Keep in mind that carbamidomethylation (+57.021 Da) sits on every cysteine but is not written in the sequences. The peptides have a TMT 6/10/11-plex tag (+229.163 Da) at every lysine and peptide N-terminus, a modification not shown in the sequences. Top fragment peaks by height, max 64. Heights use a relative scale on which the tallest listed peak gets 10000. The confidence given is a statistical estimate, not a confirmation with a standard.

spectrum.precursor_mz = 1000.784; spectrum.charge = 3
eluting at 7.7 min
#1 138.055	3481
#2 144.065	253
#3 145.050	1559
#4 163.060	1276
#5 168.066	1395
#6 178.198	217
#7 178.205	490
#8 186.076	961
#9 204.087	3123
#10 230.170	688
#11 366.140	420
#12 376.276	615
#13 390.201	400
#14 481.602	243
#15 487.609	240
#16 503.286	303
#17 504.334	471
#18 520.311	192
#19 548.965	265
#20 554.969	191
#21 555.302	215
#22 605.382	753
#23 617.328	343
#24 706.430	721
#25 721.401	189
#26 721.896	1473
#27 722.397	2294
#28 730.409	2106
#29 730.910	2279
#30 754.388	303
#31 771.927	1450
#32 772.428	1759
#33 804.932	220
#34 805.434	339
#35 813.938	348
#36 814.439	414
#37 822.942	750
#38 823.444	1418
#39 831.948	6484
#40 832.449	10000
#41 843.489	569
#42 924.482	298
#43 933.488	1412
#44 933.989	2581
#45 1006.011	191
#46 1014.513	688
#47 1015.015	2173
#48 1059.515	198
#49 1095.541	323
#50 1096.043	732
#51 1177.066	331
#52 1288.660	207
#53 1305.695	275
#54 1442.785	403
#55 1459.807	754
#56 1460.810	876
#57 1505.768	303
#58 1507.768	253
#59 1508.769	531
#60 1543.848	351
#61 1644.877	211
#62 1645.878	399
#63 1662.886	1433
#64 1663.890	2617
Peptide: CLN[+1540.5285]HTTQK
Probability: 90%
Calculated monoisotopic mass: 2999.3304 Da; Intensity explained: 69%; Bond coverage: 7 of 7; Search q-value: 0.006; Observed mass: 2999.330 Da; Order not shown by the fragments: none
Assignments: 138.06 -> HexNAc fragment oxonium | 144.07 -> HexNAc fragment oxonium | 168.07 -> HexNAc-2H2O oxonium | 186.08 -> HexNAc-H2O oxonium | 204.09 -> HexNAc oxonium | 230.17 -> intact tag | 366.14 -> HexHexNAc oxonium | 376.28 -> y(1) | 390.20 -> b(1) | 503.29 -> b(2) | 504.33 -> y(2) | 554.97 -> Y1^3 | 555.30 -> Y1^3 isotope | 605.38 -> y(3) | 617.33 -> b(3) | 706.43 -> y(4) | 730.41 -> Y0^2 | 730.91 -> Y0^2 isotope | 754.39 -> b(4) | 831.95 -> Y1^2 | 832.45 -> Y1^2 isotope | 843.49 -> y(5) | 933.49 -> Y2^2 | 933.99 -> Y2^2 isotope | 1014.51 -> Y3^2 | 1095.54 -> Y4^2 | 1096.04 -> Y4^2 isotope | 1459.81 -> Y0 | 1460.81 -> Y0 isotope | 1662.89 -> Y1 | 1663.89 -> Y1 isotope

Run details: Sampled organism(s): Mus musculus. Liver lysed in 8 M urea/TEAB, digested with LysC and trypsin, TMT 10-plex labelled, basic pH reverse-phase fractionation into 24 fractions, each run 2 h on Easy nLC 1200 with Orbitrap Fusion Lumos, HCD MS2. Experimental condition: run type: fraction series; material: liver; genotype: Hlcs floxed; time: 24 h fasted; tmt mix: eGFP-injected control and iCre-injected Hlcs liver knockout; fraction: 1. The protein sample was treated with trypsin for digestion. Instrument used: Orbitrap Fusion Lumos. Fragmentation used: HCD.